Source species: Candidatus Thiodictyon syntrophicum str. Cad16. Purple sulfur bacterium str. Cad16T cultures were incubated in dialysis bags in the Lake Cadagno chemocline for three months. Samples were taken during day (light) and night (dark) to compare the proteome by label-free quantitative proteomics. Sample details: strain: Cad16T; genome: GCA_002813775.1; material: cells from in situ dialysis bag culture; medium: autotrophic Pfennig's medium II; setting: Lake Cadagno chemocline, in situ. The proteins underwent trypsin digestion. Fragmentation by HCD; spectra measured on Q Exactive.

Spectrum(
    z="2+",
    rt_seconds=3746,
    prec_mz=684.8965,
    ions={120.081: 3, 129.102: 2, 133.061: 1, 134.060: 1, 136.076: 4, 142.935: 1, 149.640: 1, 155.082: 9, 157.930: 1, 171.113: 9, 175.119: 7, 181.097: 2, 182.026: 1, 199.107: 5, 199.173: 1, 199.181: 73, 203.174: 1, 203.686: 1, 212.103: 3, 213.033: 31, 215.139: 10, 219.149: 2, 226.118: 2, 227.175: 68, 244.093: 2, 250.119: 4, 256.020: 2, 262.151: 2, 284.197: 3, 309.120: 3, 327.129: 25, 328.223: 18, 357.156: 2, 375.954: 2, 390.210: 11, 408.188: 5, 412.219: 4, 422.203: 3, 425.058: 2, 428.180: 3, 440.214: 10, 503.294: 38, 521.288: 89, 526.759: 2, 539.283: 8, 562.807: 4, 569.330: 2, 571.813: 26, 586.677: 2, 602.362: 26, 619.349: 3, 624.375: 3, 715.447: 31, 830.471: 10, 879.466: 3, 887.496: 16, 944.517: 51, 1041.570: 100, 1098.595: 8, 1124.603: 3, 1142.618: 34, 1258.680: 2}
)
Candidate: IITPGGDLVLQSR, probability 0.99
Formula: C60H105N17O19 | Intensity explained: 86% | Cleavages seen: 11 of 12 | Species: Candidatus Thiodictyon | Stretches of unproven order: none
Fragment assignments:
mz,ion
175.12,y(1)
262.15,y(2)
390.21,y(3)
503.29,y(4)
602.36,y(5)
715.45,y(6)
830.47,y(7)
887.50,y(8)
944.52,y(9)
1041.57,y(10)
521.29,y(10)^2
1142.62,y(11)
571.81,y(11)^2
227.18,b(2)
328.22,b(3)
1124.60,y(11)-18
562.81,y(11)-18^2
619.35,y(12)-18^2
199.18,a(2)
155.08,int. PG
171.11,int. TP-28
181.10,int. TP-18
199.11,int. TP
212.10,int. PGG
215.14,int. IT
327.13,int. PGGD
440.21,int. PGGDL
539.28,int. PGGDLV